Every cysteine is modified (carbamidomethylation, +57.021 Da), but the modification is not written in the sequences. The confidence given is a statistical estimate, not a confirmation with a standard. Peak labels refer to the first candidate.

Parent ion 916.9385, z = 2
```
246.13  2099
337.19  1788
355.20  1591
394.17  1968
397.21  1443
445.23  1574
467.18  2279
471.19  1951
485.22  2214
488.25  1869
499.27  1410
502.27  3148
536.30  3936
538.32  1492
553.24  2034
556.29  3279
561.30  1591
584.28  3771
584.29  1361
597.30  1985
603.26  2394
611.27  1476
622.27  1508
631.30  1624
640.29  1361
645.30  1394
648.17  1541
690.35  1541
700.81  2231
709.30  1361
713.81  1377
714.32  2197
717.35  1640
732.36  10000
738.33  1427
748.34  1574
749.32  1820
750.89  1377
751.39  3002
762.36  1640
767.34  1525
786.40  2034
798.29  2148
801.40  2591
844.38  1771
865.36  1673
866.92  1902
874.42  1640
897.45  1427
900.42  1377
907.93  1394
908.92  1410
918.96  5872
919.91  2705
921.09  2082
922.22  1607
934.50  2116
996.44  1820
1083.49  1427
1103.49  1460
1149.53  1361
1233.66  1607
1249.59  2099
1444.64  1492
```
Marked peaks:
536.30	y4
751.39	y6
1249.59	y10
471.19	b4
584.28	b5
1444.64	b12
640.29	b11-H2O^2
713.81	b12-H2O^2
714.32	b12-NH3^2
907.93	prec-H2O^2
Proposed peptide: TMTHIYTFSNTFIEK (prob. 90%)
Mods: none | Monoisotopic mass: 1831.8815 Da | Bond coverage: 5 of 14 | Observed mass: 1831.862 Da | Residues whose order the peaks leave open: T1-H4, Y6-S9, N10-T11, I13-K15

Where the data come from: Sample conditions: organism: Macaca fascicularis; material: sperm. The digestion used trypsin. Instrument of acquisition: timsTOF Pro.